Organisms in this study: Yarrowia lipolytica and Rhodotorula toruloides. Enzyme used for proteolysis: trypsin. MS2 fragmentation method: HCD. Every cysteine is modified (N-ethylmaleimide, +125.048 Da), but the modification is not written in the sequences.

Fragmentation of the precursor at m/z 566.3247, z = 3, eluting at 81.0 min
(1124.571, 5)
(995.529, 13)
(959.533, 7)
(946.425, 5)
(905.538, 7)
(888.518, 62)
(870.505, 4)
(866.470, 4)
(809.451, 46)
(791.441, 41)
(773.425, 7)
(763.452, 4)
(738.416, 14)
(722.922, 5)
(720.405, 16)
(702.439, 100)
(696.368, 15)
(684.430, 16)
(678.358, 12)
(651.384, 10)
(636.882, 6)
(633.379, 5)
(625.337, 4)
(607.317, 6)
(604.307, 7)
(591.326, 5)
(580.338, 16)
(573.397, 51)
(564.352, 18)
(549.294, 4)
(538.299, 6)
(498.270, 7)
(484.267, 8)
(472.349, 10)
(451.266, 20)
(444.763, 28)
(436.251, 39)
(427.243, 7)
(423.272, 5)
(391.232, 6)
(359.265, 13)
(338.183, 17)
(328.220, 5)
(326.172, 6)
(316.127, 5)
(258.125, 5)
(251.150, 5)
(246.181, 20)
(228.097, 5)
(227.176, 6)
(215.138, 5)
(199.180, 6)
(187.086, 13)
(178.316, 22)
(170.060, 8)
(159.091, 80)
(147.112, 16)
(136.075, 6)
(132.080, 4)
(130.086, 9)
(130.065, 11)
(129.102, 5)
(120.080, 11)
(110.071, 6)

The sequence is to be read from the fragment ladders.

A neutral mass of 1695.952 Da follows from the precursor at m/z 566.3247 with charge 3+.

From the C-terminus, the y series, with water plus one proton (19.018) as its origin:
y1 147.112: +128.094 = K
y2 246.181: +99.069 = V
y3 359.265: +113.084 = L/I
y4 472.349: +113.084 = L/I
y5 573.397: +101.048 = T
y6 702.439: +129.042 = E
y7 888.518: +186.079 = W
What remains between the final y ion and the whole peptide (MH+)? 808.44 = residues not identified by this step

Reading the b ions from the N-terminus, with a proton (1.007) as the start:
b? 338.183: +337.176 = residues not identified by this step
b? 451.266: +113.083 = L/I
b? 564.352: +113.086 = L/I
b? 651.384: +87.032 = S
b? 738.416: +87.032 = S
b? 809.451: +71.035 = A
b? 995.529: +186.078 = W
b? 1124.571: +129.042 = E

Together the steps give [337.176]LLSSAWETLLVK, with each open stretch written as its mass. Mass does not tell L from I, so L stands for either.

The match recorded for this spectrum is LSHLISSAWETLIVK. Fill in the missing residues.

The gap of 337.176 is LSH, calculated 337.175.
Its calculated mass is 1695.956 Da, and the precursor gives 1695.952.

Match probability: 0.99
Assignments: 110.071: imm. H, 129.102: y1-H2O, 130.086: y1-NH3, 147.112: y1, 159.091: imm. W, 199.180: int(LI-CO), 215.138: int(TL), 227.176: int(LI), 246.181: y2, 251.150: int(HL), 258.125: int(AW), 316.127: int(WE), 328.220: int(TLI), 338.183: b3, 359.265: y3, 423.272: a4, 436.251: y7-NH3^2, 444.763: y7^2, 451.266: b4, 472.349: y4, 498.270: b9^2, 564.352: b5, 573.397: y5, 604.307: b11-H2O^2, 651.384: b6, 684.430: y6-H2O, 702.439: y6, 720.405: b7-H2O, 738.416: b7, 791.441: b8-H2O, 809.451: b8, 870.505: y7-H2O, 888.518: y7, 995.529: b9, 1124.571: b10